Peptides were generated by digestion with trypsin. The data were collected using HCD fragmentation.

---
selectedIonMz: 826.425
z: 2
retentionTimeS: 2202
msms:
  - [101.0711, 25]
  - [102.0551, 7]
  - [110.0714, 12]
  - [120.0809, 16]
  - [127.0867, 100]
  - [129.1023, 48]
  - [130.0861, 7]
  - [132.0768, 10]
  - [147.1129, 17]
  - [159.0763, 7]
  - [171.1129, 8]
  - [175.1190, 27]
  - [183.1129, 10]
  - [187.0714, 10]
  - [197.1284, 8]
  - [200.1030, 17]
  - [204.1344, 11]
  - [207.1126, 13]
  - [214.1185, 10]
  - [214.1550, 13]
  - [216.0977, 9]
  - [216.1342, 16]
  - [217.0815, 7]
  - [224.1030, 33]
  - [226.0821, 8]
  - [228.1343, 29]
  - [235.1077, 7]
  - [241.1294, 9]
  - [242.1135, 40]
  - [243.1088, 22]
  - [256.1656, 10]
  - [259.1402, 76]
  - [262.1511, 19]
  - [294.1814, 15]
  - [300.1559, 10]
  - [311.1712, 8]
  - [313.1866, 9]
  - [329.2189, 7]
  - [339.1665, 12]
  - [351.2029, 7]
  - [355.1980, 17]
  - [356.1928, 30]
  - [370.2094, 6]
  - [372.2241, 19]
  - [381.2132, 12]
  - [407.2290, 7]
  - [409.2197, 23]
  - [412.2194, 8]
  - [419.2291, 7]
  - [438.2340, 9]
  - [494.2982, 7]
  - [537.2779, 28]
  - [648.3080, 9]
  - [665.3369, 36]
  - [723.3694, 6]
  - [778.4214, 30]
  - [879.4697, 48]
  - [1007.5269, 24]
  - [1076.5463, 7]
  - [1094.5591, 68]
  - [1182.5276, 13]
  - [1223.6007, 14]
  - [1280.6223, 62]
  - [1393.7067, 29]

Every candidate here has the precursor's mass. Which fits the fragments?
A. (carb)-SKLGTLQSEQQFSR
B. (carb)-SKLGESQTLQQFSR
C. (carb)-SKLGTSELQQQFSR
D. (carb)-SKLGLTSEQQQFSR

Answer: B
Matching the b and y ions to the spectrum gives 10 for A, 14 for B, 10 for C and 10 for D.

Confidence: 98%
Explained peaks:
b2	259.1402
y9	1094.5591
y11	1280.6223
y7	879.4697
b2-17	242.1135
y5	665.3369
y6	778.4214
y12	1393.7067
y4	537.2779
y1	175.1190
immonium Q	101.0711
y8	1007.5269
y3	409.2197
b3	372.2241
y2	262.1511
b3-17	355.1980
immonium F	120.0809
y10	1223.6007
int. FS-28	207.1126
int. GE	187.0714
int. LGE	300.1559
int. SQ	216.0977
y5-17	648.3080
b2-18	241.1294
b4-17	412.2194
int. LG	171.1129
immonium E	102.0551
int. ES	217.0815
int. GE-28	159.0763
y9-18	1076.5463
int. FS	235.1077
int. LQQ	370.2094